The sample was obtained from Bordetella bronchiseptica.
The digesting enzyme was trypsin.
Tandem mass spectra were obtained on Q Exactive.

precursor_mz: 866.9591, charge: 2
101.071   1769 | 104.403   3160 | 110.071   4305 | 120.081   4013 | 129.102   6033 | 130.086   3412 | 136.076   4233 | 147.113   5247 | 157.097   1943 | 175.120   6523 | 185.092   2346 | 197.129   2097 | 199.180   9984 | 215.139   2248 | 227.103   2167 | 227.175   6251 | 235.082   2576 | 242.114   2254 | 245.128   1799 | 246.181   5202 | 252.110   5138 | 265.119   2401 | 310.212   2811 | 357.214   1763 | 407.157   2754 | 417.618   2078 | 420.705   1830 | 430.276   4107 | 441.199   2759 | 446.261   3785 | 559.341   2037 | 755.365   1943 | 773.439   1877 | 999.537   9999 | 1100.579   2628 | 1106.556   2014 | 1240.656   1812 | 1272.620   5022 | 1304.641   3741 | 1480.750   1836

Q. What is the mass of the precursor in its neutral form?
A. 1731.904 Da; that is (m/z − 1.00728) times 2.

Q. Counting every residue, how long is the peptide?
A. It has 16 residues.

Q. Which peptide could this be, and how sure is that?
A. ILTTGM(+15.99)TPEDVIAEVK
Chance of being right: 0.99

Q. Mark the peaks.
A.
y1-H2O	129.102
y1-NH3	130.086
y1	147.113
internal LT-H2O	197.129
a2	199.180
internal LT	215.139
internal PE	227.103
b2	227.175
y2	246.181
b3-H2O	310.212
y3-H2O	357.214
internal TTGM(+15.99)	407.157
internal PEDV	441.199
y4	446.261
y5	559.341
y7	773.439
y9	999.537
y10	1100.579
y12	1304.641

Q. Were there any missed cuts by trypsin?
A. Zero missed sites.